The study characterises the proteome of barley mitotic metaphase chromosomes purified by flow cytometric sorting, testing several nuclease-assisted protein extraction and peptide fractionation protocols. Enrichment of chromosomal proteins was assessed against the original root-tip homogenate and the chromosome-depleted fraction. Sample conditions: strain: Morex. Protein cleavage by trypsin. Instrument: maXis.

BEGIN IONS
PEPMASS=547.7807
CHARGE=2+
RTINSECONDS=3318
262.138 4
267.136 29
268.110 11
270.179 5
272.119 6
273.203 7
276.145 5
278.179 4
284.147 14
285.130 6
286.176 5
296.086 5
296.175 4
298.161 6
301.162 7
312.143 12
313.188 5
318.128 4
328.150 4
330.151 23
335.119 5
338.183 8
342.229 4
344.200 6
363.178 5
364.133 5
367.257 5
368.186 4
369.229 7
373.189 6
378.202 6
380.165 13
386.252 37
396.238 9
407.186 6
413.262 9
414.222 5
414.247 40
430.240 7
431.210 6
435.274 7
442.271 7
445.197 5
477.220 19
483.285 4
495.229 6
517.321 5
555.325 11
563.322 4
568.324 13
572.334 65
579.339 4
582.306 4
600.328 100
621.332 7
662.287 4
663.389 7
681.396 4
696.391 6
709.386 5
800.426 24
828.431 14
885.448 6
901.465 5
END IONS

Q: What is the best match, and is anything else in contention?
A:
* RGSIWPMTF - 0.90

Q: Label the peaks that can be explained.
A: y_2 = 267.136 | b_3 = 301.162 | internal PMT = 330.151 | y_3-H2O = 380.165 | a_4 = 386.252 | b_4-H2O = 396.238 | b_4 = 414.247 | y_4-H2O = 477.220 | y_4 = 495.229 | a_5 = 572.334 | b_5 = 600.328 | a_7 = 800.426 | b_7 = 828.431

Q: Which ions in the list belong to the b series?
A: b3, b4, b5 and b7.

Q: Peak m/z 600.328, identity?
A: That's b_5 at m/z 600.328, in other words the first 5 residues (RGSIW), charge 1+.

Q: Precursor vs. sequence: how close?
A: With a calculated m/z of 547.7762, the error comes to +8.2 ppm.